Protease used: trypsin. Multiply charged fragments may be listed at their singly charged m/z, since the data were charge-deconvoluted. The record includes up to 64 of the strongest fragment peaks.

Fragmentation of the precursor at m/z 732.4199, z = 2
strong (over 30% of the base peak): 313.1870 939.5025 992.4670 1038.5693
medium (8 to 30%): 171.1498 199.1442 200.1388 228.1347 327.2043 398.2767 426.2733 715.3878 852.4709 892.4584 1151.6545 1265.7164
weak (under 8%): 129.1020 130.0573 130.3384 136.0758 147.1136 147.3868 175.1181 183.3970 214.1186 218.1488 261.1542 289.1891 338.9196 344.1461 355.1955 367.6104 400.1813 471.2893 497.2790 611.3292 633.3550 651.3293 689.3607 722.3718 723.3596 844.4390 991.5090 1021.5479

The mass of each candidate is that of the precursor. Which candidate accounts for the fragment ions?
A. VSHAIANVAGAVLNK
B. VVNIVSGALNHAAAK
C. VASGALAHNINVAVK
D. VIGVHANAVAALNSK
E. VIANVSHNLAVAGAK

Candidate B.

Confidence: 0.99
Fragment assignments: 147.1136 is y1; 218.1488 is y2; 289.1891 is y3; 497.2790 is y5; 611.3292 is y6; 852.4709 is y9; 939.5025 is y10; 1038.5693 is y11; 1151.6545 is y12; 1265.7164 is y13; 633.3550 is y13++; 199.1442 is b2; 313.1870 is b3; 426.2733 is b4; 129.1020 is y1-H2O; 200.1388 is y2-H2O; 1021.5479 is y11-NH3; 171.1498 is a2; 398.2767 is a4; 214.1186 is int(VN); 228.1347 is int(NI); 327.2043 is int(VNI)